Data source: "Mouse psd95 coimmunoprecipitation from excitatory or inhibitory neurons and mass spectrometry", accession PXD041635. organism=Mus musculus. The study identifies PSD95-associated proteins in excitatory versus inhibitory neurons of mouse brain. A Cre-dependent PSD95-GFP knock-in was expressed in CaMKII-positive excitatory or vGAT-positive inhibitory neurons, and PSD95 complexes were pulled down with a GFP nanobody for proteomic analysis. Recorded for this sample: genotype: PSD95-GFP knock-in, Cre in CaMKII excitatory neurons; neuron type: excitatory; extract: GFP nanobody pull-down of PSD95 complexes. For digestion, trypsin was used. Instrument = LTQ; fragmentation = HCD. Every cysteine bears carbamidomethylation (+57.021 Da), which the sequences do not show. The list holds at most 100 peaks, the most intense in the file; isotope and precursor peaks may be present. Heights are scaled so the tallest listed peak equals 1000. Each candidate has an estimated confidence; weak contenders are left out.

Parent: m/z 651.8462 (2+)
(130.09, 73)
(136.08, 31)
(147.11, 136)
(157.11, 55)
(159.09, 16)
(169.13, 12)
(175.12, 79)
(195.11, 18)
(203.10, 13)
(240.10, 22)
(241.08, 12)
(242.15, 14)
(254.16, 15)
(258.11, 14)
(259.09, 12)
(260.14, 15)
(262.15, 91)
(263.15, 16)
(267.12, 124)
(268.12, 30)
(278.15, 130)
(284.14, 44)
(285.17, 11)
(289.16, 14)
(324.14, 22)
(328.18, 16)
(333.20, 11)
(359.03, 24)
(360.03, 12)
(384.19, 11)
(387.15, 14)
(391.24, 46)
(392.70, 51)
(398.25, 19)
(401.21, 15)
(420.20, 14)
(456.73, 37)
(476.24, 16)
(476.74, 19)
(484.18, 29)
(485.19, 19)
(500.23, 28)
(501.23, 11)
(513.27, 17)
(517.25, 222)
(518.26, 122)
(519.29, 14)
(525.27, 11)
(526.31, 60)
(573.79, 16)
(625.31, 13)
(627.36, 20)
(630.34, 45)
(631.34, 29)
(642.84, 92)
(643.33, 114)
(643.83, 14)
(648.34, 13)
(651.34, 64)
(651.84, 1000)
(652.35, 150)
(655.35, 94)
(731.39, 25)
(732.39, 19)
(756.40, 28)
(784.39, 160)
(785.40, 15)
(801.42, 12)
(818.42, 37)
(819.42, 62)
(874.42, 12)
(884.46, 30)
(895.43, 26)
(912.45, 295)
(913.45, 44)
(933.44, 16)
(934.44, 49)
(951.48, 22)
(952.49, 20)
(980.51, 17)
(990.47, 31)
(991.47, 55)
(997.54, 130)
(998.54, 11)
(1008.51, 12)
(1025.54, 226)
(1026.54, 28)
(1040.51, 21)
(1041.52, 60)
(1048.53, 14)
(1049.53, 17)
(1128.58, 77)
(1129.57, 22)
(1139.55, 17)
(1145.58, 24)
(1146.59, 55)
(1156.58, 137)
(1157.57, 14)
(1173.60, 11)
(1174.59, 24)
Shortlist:
1) RQLQEEQLMK	confident
Modified residues: none
Elemental formula: C54H95N17O18S
Precursor mass error: +1.3 ppm
Backbone bonds with an ion: 9 of 9
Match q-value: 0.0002
From protein: Actin-binding LIM protein 1 (Ablim1, Q8K4G5)
Location: 684-693
Taxon: Mus musculus
Residues whose order the peaks leave open: none
Fragment matches: 130.09 -> y(1)-NH3; 147.11 -> y(1); 240.10 -> internal QE-H2O; 241.08 -> internal EE-H2O; 242.15 -> internal QL; 258.11 -> internal QE; 259.09 -> internal EE; 260.14 -> y(2)-H2O; 278.15 -> y(2); 285.17 -> b(2); 328.18 -> b(5)²⁺; 384.19 -> b(6)-NH3²⁺; 387.15 -> internal QEE; 391.24 -> y(3); 392.70 -> b(6)²⁺; 398.25 -> b(3); 456.73 -> b(7)²⁺; 513.27 -> b(8)²⁺; 519.29 -> y(4); 526.31 -> b(4); 573.79 -> y(9)²⁺; 627.36 -> a(5); 642.84 -> precursor-H2O²⁺; 643.33 -> precursor-NH3²⁺; 643.83 -> precursor-NH3²⁺ M+1; 648.34 -> y(5); 651.84 -> precursor²⁺; 652.35 -> precursor²⁺ M+1; 655.35 -> b(5); 756.40 -> a(6); 784.39 -> b(6); 785.40 -> b(6) M+1; 884.46 -> a(7); 895.43 -> b(7)-NH3; 912.45 -> b(7); 913.45 -> b(7) M+1; 997.54 -> a(8); 998.54 -> a(8) M+1; 1008.51 -> b(8)-NH3; 1025.54 -> b(8); 1026.54 -> b(8) M+1; 1128.58 -> y(9)-H2O; 1129.57 -> y(9)-H2O M+1; 1139.55 -> b(9)-NH3; 1146.59 -> y(9); 1156.58 -> b(9)